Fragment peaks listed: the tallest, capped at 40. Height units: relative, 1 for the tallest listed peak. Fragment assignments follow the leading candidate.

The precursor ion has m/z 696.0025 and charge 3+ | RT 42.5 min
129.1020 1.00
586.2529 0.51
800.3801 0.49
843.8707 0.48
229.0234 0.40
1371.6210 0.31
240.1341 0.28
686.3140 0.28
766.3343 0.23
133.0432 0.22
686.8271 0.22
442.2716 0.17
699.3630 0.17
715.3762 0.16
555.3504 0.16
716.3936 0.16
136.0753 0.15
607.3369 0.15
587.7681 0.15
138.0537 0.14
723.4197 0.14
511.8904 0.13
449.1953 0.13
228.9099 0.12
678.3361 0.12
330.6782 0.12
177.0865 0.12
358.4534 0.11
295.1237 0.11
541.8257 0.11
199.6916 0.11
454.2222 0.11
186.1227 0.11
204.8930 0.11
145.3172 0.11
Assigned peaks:
y3 +NRC(+57.02)	449.1953
y4 +H	586.2529
y6 +TI	800.3801
y11	1371.6210
y11 2+	686.3140
y12 2+ +C(+57.02)	766.3343
b4	442.2716
b5 +I	555.3504
b6 +C(+57.02)	715.3762
b2-H2O	240.1341
imm(C(cam))	133.0432
Matches:
#1 KEALIC(+57.02)PTC(+57.02)NVTIHNRC(+57.02), strong
Mods: carbamidomethylation on C6, carbamidomethylation on C9 and carbamidomethylation on C17 | Chemical formula: C85H144N28O27S3 | Monoisotopic mass: 2084.9918 Da | Protein: Rho guanine nucleotide exchange factor 2 (ARHGEF2, Q92974) | Taxon: Homo sapiens | Residues whose order the peaks leave open: K1-L4, P7-V11, T12-I13, N15-C17

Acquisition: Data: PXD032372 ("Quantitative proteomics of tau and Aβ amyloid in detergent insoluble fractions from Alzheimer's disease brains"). The sample was taken from Homo sapiens. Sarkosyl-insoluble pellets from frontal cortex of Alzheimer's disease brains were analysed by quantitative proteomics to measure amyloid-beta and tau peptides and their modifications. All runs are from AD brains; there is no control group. Proteins were proteolysed with Lys-N. The measurements used Orbitrap Eclipse as the mass spectrometer and HCD for fragmentation.